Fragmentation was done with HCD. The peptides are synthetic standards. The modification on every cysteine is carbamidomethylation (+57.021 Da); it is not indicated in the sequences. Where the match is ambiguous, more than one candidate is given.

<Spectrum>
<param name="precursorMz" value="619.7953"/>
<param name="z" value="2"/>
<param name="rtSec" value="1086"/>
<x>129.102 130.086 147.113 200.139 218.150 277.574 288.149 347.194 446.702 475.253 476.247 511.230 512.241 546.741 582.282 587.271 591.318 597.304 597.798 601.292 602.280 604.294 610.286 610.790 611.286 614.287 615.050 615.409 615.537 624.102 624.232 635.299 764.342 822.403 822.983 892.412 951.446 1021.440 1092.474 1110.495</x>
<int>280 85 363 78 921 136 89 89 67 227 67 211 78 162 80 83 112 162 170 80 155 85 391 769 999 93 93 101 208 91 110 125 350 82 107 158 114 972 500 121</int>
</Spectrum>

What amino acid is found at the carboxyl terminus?
The residue is lysine (K).

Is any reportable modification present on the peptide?
None to report.

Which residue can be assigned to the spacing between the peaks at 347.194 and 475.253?
Gap 128.059: glutamine (Q), residue mass 128.059.

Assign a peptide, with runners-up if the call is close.
MREAFEQEAK
Probability correct: 99%

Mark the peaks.
precursor-NH3^2 = 611.286, b8 = 1021.440, y2 = 218.150, precursor-H2O^2 = 610.790, b9 = 1092.474, y1 = 147.113, b6 = 764.342, y1-H2O = 129.102, y4 = 475.253, b8^2 = 511.230, b9^2 = 546.741, b7 = 892.412, b5 = 635.299, y8 = 951.446, b2 = 288.149, y3 = 347.194, y5 = 604.294, y1-NH3 = 130.086, y5-NH3 = 587.271, y7 = 822.403, y2-H2O = 200.139, b7^2 = 446.702

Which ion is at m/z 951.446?
Peak m/z 951.446 -> y8: the last 8 residues (EAFEQEAK), charge 1+.

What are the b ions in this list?
b2, b5, b6, b7, b8 and b9.